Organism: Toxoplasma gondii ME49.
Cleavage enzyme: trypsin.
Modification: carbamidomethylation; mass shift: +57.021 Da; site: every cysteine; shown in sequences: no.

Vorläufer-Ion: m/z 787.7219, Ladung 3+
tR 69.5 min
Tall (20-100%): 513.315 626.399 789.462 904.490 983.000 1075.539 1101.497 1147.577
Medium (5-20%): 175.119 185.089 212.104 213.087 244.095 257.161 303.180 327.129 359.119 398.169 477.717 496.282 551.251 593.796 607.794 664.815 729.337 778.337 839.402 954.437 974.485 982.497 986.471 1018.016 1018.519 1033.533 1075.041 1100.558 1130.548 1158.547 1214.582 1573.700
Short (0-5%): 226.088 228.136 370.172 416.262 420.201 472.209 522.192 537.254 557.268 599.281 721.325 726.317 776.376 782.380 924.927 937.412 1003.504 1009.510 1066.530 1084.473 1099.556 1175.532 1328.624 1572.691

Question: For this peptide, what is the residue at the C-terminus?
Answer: It is arginine (R).

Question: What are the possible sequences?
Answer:
1. DPNAGDRIDFINEDYLPIQR, probability 0.99

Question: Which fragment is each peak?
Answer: y1 175.12, y2 303.18, y3 416.26, y4 513.32, y4 2+ 257.16, y5 626.40, y6 789.46, y7 904.49, y8 1033.53, y9 1147.58, y16 2+ 982.50, y17 2+ 1018.02, y18 2+ 1075.04, b2 213.09, b3 327.13, b4 398.17, b7 726.32, b8 839.40, b8 2+ 420.20, b9 954.44, b9 2+ 477.72, b10 1101.50, b10 2+ 551.25, b11 1214.58, b11 2+ 607.79, b12 1328.62, b12 2+ 664.82, b13 2+ 729.34, b14 1572.69, b16 2+ 924.93, y9-NH3 1130.55, y17-NH3 2+ 1009.51, y18-NH3 2+ 1066.53, b10-NH3 1084.47, b11-NH3 2+ 599.28, b14-NH3 2+ 778.34, a2 185.09, a4 370.17, int PN 212.10, int IN 228.14, int NE 244.10, int NED 359.12, y16 2+ iso1 983.00, y17 2+ iso1 1018.52, b14 iso1 1573.70

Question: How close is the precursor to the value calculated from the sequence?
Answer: The m/z should be 787.7205 in theory, so the error is +1.8 ppm.